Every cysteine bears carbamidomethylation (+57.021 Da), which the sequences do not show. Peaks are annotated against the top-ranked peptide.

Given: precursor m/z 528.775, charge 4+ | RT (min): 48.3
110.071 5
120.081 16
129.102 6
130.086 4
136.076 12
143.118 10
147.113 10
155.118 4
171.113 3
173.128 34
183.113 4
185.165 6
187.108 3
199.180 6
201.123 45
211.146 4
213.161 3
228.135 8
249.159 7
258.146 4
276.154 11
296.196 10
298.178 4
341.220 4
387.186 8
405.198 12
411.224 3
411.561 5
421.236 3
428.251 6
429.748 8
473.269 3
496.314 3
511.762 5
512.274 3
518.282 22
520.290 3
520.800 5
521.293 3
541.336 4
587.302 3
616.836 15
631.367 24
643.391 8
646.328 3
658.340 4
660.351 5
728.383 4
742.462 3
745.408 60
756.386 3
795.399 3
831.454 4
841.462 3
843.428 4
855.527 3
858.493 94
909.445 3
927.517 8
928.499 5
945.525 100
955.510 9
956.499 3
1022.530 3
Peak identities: 587.302 y5, 658.340 y6, 795.399 y7, 909.445 y8, 1022.530 y9, 511.762 y9^2, 616.836 y11^2, 411.561 y11^3, 660.351 y12^2, 646.328 b6, 249.159 a2, 110.071 imm. H, 120.081 imm. F, 136.076 imm. Y
Possible sequences: {"LYGPTNFSPIINHAAHFGR": "90%"}
Mods: none | Chemical formula: C98H142N28O25 | Calculated monoisotopic mass: 2111.0701 Da | Cleavages seen: 8 of 18 | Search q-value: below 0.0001 | Neutral mass: 2111.071 Da

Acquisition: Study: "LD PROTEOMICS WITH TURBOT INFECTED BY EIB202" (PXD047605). Origin (species): Scophthalmus maximus. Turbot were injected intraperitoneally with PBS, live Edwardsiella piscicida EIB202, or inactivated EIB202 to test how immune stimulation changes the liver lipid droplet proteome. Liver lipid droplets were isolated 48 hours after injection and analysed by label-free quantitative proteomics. The sample: material: liver lipid droplets; time: 48 hours post-injection; treatment: PBS injection (control). The digestion used trypsin. Acquired on Q Exactive HF with HCD.